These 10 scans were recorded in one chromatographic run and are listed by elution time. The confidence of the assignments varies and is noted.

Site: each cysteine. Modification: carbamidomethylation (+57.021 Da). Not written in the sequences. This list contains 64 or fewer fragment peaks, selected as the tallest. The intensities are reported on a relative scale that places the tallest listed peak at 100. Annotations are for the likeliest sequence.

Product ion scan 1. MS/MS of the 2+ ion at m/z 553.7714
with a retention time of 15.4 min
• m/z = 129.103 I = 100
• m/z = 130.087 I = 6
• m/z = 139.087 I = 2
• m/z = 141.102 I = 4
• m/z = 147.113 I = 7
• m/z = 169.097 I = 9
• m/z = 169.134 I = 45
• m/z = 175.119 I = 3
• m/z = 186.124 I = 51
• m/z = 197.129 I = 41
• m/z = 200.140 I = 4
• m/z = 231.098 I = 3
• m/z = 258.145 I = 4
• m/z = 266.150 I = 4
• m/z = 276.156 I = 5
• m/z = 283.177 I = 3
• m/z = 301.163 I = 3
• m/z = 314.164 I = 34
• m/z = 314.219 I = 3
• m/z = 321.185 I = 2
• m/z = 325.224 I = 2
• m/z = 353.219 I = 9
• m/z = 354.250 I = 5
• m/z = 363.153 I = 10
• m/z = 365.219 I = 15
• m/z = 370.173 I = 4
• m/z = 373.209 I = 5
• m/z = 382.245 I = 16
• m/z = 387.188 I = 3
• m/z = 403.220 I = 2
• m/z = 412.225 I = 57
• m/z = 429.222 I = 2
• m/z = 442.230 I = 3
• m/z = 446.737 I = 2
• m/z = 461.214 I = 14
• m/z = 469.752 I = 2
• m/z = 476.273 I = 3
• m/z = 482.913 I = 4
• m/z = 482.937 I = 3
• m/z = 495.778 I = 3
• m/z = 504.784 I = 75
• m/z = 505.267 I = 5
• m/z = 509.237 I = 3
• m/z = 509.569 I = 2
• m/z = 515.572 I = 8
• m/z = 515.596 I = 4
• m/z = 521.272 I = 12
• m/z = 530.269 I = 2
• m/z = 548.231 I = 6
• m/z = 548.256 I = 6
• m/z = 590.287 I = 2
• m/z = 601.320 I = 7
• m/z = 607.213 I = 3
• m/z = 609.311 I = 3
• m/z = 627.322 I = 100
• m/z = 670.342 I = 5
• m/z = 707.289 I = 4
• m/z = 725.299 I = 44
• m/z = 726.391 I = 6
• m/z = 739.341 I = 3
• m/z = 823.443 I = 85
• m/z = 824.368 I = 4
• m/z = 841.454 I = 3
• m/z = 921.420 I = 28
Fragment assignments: 169.097 [b2-NH3], 169.134 [int PV-CO], 175.119 [y1], 186.124 [b2], 197.129 [int PV], 266.150 [b3-NH3], 283.177 [b3], 301.163 [y3-H3PO4], 314.164 [y6-H3PO4²⁺], 325.224 [int KPV], 354.250 [a4], 363.153 [y6²⁺], 365.219 [b4-NH3], 382.245 [b4], 412.225 [y8-H3PO4²⁺], 429.222 [y4-H3PO4], 461.214 [y8²⁺], 476.273 [y9-H3PO4²⁺], 504.784 [prec-H3PO4²⁺], 530.269 [y5-H3PO4], 627.322 [y6-H3PO4], 707.289 [y6-H2O], 725.299 [y6], 726.391 [y7-H3PO4], 823.443 [y8-H3PO4], 824.368 [y7], 921.420 [y8]
Potential peptides:
1. GKPVPTQGS(ph)R - 95%
Precursor mass error: +0.1 ppm
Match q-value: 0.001
Neutral mass: 1105.528 Da

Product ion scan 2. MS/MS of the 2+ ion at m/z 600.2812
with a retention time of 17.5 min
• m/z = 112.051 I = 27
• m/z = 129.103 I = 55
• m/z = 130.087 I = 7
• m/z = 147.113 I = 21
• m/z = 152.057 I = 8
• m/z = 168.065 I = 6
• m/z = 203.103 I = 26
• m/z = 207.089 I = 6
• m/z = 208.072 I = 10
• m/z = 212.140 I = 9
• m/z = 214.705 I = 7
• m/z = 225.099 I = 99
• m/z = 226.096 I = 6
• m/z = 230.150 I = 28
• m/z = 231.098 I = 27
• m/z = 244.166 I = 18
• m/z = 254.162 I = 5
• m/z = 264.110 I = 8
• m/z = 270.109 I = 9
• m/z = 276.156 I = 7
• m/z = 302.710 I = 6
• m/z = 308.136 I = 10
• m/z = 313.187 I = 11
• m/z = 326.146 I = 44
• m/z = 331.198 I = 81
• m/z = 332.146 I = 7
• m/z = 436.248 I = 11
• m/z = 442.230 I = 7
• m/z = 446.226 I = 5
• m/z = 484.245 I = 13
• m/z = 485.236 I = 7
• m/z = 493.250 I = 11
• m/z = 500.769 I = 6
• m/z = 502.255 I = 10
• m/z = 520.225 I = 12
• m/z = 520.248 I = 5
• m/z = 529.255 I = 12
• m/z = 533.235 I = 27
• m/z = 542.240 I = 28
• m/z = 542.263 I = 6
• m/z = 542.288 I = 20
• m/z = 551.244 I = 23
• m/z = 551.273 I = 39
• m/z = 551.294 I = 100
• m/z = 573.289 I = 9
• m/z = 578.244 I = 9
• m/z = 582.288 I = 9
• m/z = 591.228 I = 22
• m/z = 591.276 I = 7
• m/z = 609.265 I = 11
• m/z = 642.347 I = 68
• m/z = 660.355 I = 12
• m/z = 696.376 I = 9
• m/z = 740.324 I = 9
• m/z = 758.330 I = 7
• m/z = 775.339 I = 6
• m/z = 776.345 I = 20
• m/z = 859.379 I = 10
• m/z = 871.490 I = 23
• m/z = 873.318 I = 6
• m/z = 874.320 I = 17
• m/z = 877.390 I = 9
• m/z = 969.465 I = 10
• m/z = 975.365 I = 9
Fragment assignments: 129.103 [y1-H2O], 130.087 [y1-NH3], 147.113 [y1], 203.103 [a2], 231.098 [b2], 276.156 [y2], 332.146 [b3], 436.248 [y8-H3PO4²⁺], 442.230 [b4-H2O], 485.236 [y8²⁺], 500.769 [y9-H3PO4²⁺], 551.294 [prec-H3PO4²⁺], 591.276 [prec-H2O²⁺], 642.347 [y6-H3PO4], 740.324 [y6], 871.490 [y8-H3PO4], 969.465 [y8]
Potential peptides:
1. TETKPS(ph)VTEK - 75%
2. TETKPSVT(ph)EK - 20%
Neutral mass: 1198.548 Da

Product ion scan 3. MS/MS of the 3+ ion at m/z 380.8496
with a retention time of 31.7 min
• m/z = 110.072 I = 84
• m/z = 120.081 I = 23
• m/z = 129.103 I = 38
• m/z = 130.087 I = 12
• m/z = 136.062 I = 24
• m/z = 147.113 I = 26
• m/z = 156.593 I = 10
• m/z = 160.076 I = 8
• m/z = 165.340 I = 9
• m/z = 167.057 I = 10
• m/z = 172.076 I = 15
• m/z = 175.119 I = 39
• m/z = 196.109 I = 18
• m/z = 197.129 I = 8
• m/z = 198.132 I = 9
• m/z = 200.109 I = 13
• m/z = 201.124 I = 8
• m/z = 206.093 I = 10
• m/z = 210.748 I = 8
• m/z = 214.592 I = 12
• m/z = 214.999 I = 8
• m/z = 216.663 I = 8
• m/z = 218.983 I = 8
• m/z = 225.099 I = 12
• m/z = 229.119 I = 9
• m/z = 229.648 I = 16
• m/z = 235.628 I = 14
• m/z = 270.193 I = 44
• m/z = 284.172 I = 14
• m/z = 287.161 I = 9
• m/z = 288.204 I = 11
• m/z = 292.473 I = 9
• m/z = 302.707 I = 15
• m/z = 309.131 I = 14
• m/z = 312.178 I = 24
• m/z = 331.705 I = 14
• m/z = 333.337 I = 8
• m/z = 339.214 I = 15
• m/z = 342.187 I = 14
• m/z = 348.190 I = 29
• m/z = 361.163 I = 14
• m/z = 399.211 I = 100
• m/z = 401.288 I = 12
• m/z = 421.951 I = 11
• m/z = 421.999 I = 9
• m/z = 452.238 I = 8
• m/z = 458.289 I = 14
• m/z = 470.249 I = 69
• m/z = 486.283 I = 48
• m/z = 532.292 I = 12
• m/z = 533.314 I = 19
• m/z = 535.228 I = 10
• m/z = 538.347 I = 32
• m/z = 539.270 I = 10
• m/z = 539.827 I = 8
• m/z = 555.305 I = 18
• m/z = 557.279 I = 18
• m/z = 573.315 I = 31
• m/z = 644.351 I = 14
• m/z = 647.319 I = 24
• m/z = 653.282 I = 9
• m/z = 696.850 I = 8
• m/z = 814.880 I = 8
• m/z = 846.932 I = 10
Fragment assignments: 110.072 [H immonium], 120.081 [F immonium], 156.593 [y2²⁺], 175.119 [y1], 200.109 [y3²⁺], 225.099 [int SH], 235.628 [y4²⁺], 270.193 [b2], 287.161 [b5-H3PO4²⁺], 312.178 [y2], 339.214 [b3-H3PO4], 348.190 [prec-H3PO4³⁺], 399.211 [y3], 452.238 [y4-H2O], 470.249 [y4], 486.283 [b4-H3PO4], 539.270 [y5-H2O], 557.279 [y5], 573.315 [b5-H3PO4], 644.351 [b6-H3PO4], 653.282 [b5-H2O]
Potential peptides:
1. RIS(ph)FSASHR - 99%
Precursor mass error: +2.9 ppm
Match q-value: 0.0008
Neutral mass: 1139.527 Da

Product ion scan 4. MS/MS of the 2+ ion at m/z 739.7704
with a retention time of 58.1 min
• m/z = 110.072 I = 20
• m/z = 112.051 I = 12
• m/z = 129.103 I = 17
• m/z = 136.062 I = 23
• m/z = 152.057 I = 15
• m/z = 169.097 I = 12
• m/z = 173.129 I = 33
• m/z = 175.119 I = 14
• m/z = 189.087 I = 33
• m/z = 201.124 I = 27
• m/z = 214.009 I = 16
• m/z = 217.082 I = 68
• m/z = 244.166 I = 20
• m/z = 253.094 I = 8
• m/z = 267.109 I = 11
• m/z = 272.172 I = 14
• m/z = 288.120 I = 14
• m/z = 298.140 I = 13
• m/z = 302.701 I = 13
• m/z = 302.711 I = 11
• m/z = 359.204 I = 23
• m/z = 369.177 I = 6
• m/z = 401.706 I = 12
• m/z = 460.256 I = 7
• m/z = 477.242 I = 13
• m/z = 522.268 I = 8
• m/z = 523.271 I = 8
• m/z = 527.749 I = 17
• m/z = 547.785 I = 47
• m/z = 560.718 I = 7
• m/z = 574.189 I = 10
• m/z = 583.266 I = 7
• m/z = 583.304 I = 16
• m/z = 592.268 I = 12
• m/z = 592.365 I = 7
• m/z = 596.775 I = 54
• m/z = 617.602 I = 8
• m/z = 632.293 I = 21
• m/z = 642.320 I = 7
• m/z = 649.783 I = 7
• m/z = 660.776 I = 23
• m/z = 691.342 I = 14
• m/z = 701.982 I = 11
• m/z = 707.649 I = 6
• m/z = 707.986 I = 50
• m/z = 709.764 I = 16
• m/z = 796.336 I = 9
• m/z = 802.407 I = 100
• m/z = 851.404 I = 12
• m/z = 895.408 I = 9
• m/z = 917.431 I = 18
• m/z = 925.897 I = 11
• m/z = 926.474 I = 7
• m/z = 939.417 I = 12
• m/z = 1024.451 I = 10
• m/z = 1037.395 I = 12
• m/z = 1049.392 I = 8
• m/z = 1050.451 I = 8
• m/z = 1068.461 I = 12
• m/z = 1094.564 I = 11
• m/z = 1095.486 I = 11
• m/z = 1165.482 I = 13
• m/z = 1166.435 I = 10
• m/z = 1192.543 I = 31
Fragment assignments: 175.119 [y1], 189.087 [a2], 217.082 [b2], 272.172 [y2], 359.204 [y3], 522.268 [y4]
Potential peptides:
1. SEDDDS(ph)DLYSPR - 90%
Precursor mass error: +1.1 ppm
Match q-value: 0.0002
Neutral mass: 1477.526 Da

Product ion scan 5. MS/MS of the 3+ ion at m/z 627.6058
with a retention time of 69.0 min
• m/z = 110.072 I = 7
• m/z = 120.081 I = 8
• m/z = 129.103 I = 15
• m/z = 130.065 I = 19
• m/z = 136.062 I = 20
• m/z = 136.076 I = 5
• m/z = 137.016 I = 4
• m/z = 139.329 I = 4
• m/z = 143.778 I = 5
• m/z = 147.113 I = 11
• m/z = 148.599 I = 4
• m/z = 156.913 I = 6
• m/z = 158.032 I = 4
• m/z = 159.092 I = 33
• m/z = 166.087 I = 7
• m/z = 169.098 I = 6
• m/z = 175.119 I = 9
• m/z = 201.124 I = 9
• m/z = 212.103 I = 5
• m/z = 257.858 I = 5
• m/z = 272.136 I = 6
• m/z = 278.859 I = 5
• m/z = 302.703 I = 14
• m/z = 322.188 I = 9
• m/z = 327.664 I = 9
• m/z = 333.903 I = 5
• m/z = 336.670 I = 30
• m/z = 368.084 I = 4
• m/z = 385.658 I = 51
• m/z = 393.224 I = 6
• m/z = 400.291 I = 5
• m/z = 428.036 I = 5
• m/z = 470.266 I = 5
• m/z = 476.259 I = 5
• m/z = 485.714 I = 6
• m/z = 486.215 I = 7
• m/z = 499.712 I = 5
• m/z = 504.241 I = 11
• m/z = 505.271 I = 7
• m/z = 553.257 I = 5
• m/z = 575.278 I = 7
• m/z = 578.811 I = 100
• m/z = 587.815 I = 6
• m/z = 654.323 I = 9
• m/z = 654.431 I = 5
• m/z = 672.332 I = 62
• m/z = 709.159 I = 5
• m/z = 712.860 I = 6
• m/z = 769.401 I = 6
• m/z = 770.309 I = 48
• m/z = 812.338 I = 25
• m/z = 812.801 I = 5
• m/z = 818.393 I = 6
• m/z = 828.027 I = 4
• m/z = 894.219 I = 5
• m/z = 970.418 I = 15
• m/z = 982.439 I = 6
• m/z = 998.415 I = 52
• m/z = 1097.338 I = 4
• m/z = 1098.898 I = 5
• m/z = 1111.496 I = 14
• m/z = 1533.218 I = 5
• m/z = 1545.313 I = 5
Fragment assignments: 110.072 [H immonium], 129.103 [y1-H2O], 147.113 [y1], 159.092 [W immonium], 169.098 [int PA], 322.188 [b3], 336.670 [y8-H3PO4²⁺], 385.658 [y8²⁺], 393.224 [b4], 499.712 [b9²⁺], 504.241 [y6-H3PO4], 553.257 [b5], 575.278 [y7-H3PO4], 672.332 [y8-H3PO4], 770.309 [y8], 812.338 [b8], 970.418 [a9], 998.415 [b9], 1111.496 [b10]
Potential peptides:
1. LAHACGSDWIPAGS(ph)SGSK - 35%
2. LAHACGSDWIPAGSS(ph)GSK - 30%
3. LAHACGSDWIPAGSSGS(ph)K - 30%
Neutral mass: 1879.796 Da

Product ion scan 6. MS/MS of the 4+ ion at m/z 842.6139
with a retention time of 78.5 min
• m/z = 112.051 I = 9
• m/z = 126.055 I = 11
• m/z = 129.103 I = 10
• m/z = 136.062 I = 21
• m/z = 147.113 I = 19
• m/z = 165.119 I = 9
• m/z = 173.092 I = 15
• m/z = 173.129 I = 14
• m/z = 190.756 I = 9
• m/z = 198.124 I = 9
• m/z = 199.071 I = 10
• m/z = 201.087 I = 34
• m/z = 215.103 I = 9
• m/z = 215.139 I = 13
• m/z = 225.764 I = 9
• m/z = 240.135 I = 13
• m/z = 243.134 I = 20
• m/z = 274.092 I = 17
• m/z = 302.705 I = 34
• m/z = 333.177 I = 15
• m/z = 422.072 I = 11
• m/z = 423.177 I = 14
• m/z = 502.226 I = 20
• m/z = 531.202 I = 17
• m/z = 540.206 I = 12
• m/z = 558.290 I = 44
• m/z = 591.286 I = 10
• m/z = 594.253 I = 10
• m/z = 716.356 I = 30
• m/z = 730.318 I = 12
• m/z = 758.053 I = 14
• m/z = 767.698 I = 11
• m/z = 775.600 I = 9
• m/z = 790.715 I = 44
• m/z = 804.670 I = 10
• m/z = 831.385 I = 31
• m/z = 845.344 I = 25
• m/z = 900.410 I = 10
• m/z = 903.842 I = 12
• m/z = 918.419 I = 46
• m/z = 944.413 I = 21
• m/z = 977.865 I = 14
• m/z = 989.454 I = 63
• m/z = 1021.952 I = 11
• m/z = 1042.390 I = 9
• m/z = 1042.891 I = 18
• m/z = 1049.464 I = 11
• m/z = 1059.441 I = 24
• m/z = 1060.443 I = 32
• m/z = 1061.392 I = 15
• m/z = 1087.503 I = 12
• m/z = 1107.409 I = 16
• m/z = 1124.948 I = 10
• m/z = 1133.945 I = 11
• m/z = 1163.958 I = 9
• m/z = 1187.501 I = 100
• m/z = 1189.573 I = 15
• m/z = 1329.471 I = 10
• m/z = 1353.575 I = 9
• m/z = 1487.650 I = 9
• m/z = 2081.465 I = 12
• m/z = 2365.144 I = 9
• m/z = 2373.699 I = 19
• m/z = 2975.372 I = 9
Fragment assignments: 129.103 [y1-H2O], 147.113 [y1], 215.103 [int DV], 333.177 [y3], 423.177 [b7²⁺], 502.226 [b4], 558.290 [y5], 594.253 [b10²⁺], 716.356 [y7], 730.318 [b6], 831.385 [y8], 845.344 [b7], 900.410 [y9-H2O], 918.419 [y9], 944.413 [b8], 989.454 [y10], 1059.441 [b9], 1060.443 [b9 M+1], 1124.948 [b20-NH3²⁺], 1187.501 [b10], 1189.573 [y12], 1353.575 [b12-H3PO4]
Potential peptides:
1. REESPMDVDQPS(ph)PSAQDTQSIASDGTPQGEK - 80%
2. REESPMDVDQPSPS(ph)AQDTQSIASDGTPQGEK - 15%
3. REESPMDVDQPSPSAQDT(ph)QSIASDGTPQGEK - 5%
Neutral mass: 3366.426 Da

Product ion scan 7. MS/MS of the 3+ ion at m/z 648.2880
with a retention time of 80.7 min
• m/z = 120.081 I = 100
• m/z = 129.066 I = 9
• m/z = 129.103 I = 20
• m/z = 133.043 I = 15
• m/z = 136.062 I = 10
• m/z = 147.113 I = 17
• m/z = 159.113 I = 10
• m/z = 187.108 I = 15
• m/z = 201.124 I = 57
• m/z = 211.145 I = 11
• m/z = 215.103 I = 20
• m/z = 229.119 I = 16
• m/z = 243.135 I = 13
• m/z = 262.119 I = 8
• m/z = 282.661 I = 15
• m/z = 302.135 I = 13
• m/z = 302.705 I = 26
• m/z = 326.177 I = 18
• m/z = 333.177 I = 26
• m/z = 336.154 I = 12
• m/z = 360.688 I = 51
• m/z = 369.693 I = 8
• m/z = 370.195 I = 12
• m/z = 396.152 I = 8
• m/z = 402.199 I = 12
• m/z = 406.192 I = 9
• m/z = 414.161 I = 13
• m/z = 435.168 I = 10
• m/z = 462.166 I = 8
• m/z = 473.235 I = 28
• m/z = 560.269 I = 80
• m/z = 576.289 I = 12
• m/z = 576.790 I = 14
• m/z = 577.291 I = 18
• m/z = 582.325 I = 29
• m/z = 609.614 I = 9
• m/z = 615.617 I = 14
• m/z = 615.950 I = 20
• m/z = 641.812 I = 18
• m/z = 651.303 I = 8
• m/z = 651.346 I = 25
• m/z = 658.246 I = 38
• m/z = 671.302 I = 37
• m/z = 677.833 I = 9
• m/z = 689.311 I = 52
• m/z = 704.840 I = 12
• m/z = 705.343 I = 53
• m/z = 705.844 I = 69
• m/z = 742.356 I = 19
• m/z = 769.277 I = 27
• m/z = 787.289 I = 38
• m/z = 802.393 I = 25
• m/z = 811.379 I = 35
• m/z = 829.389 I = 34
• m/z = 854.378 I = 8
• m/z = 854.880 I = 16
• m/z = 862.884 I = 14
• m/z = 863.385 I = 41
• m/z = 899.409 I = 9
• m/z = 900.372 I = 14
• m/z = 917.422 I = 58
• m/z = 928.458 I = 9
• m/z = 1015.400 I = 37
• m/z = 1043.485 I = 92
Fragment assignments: 129.103 [y1-H2O], 133.043 [C(cam) immonium], 147.113 [y1], 159.113 [int SV-CO], 187.108 [int SV], 201.124 [int DL-CO], 211.145 [b2], 215.103 [int VD], 229.119 [int DL], 243.135 [int LE], 302.135 [int SVD], 333.177 [y3], 402.199 [y4-H3PO4], 462.166 [int CSVD], 473.235 [y5-H3PO4], 560.269 [y6-H3PO4], 582.325 [b6], 658.246 [y6], 689.311 [y7-H3PO4], 742.356 [b7], 769.277 [y7-H2O], 787.289 [y7], 802.393 [y8-H3PO4], 811.379 [b8-H2O], 829.389 [b8], 900.372 [y8], 917.422 [y9-H3PO4], 928.458 [b9], 1015.400 [y9], 1043.485 [b10]
Potential peptides:
1. LPVGSQCSVDLESAS(ph)GEK - 99%
Precursor mass error: +1.6 ppm
Neutral mass: 1941.842 Da

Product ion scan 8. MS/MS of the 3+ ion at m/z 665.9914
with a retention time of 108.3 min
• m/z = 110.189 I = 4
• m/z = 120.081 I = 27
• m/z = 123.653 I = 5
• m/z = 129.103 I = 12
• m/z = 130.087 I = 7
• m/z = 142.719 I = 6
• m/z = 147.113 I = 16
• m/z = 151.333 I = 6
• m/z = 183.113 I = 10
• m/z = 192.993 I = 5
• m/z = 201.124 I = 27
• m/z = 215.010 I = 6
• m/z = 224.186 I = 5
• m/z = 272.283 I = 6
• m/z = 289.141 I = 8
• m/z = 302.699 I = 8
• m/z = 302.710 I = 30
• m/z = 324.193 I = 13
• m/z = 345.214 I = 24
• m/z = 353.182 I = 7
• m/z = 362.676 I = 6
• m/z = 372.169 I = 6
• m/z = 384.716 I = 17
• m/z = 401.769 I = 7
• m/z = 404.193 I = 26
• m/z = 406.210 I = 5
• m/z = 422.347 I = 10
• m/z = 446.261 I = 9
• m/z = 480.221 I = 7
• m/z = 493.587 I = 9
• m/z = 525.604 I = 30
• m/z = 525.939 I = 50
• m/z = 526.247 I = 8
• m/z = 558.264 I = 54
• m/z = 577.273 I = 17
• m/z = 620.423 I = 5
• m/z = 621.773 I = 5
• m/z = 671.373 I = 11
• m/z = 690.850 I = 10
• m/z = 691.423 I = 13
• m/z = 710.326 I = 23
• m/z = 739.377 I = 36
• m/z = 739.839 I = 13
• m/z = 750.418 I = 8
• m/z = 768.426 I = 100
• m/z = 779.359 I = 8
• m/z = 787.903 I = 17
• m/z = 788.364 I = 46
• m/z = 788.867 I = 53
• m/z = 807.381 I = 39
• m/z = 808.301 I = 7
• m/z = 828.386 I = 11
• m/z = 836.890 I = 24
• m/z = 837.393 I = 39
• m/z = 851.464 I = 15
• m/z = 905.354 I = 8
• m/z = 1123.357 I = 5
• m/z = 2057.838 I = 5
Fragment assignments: 120.081 [F immonium], 129.103 [y1-H2O], 130.087 [y1-NH3], 147.113 [y1], 183.113 [a2], 324.193 [b3], 345.214 [y3], 353.182 [int PPGT], 372.169 [int SHF], 384.716 [y7²⁺], 446.261 [y4], 480.221 [int PGTSH], 558.264 [y15³⁺], 577.273 [int PPGTSH], 671.373 [y6], 690.850 [y13-H3PO4²⁺], 739.377 [y14-H3PO4²⁺], 739.839 [y13²⁺], 750.418 [y7-H2O], 768.426 [y7], 779.359 [y14-H2O²⁺], 787.903 [y15-H3PO4²⁺], 788.364 [y14²⁺], 788.867 [y14²⁺ M+1], 828.386 [y15-NH3²⁺], 836.890 [y15²⁺], 837.393 [y15²⁺ M+1], 851.464 [y8-H3PO4]
Potential peptides:
1. (pyro)-QVLPPGTSHFT(ph)PPQTPTK - 90%
2. (pyro)-QVLPPGTS(ph)HFTPPQTPTK - 5%
Precursor mass error: +1.0 ppm
Neutral mass: 1994.952 Da

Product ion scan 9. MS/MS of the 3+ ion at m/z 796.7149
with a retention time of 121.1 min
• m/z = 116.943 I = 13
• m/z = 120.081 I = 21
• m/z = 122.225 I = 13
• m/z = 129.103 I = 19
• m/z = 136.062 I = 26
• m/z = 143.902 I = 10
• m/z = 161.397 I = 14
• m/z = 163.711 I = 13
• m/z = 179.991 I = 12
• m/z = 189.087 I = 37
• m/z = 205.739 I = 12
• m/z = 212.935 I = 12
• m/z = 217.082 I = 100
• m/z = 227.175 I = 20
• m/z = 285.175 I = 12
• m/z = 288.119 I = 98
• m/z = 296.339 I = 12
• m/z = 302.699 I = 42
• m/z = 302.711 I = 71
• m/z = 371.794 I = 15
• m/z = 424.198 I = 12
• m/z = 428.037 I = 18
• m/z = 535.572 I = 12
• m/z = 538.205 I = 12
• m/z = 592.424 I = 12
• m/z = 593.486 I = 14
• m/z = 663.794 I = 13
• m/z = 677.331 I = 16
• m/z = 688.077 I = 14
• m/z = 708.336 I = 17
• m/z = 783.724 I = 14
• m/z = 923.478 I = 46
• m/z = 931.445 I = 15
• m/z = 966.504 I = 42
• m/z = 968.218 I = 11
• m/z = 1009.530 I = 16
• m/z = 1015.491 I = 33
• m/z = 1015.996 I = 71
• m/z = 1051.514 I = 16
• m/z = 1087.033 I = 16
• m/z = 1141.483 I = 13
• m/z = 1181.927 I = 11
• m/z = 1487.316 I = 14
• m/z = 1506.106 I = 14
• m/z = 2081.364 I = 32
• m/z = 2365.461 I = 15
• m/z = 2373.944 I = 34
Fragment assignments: 120.081 [F immonium], 189.087 [a2], 217.082 [b2], 288.119 [b3], 923.478 [y7], 931.445 [y16²⁺], 966.504 [y18-H3PO4²⁺], 1015.491 [y18²⁺], 1015.996 [y18²⁺ M+1]
Potential peptides:
1. SEAAPASLEGGSLKS(ph)PPPFFYR - 50%
Neutral mass: 2387.123 Da

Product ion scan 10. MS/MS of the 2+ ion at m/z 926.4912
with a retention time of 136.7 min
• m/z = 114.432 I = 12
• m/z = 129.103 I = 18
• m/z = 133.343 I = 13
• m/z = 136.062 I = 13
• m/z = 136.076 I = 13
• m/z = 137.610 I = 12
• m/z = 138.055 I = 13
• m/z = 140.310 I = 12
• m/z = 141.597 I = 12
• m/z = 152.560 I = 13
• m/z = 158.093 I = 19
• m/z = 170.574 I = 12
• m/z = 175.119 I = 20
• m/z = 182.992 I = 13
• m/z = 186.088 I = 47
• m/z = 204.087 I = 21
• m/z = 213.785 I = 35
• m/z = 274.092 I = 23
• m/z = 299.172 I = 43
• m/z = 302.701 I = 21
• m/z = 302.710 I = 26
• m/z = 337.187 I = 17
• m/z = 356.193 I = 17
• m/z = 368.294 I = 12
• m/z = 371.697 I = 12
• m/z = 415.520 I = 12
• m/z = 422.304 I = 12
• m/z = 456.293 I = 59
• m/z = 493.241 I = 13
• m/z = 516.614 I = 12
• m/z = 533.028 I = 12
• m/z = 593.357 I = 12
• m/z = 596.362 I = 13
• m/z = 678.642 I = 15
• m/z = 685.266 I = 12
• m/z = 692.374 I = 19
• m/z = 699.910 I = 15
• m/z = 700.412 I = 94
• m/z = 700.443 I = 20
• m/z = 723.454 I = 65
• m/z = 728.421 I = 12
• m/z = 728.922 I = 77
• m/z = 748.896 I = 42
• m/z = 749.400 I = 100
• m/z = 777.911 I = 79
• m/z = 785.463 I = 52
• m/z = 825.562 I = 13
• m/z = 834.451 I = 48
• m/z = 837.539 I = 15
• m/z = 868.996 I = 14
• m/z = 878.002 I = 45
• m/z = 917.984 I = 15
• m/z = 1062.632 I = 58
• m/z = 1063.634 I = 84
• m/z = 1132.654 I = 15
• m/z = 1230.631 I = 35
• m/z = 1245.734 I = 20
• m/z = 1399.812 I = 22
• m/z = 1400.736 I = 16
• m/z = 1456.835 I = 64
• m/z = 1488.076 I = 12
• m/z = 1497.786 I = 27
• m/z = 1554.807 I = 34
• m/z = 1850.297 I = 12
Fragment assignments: 158.093 [a2], 175.119 [y1], 186.088 [b2], 299.172 [b3], 356.193 [b4], 456.293 [y4], 493.241 [b6-NH3], 692.374 [b8-H3PO4], 699.910 [y14-H3PO4²⁺], 723.454 [y7], 728.421 [y15-H3PO4²⁺], 748.896 [y14²⁺], 917.984 [prec-NH3²⁺], 1062.632 [y10]
Potential peptides:
1. NALGPGLS(ph)PELGPLPALR - 90%
Precursor mass error: +1.2 ppm
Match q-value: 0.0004
Neutral mass: 1850.968 Da

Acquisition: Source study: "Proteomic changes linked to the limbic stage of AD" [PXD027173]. Taxonomy: Homo sapiens. Sample conditions: material: brain tissue, hippocampal formation; clinical group: Alzheimer's disease (Braak stage III-IV); extract: Fe(III)-IMAC phosphopeptide enrichment. For digestion, trypsin was used. MS/MS on Q Exactive HF, fragmentation by HCD.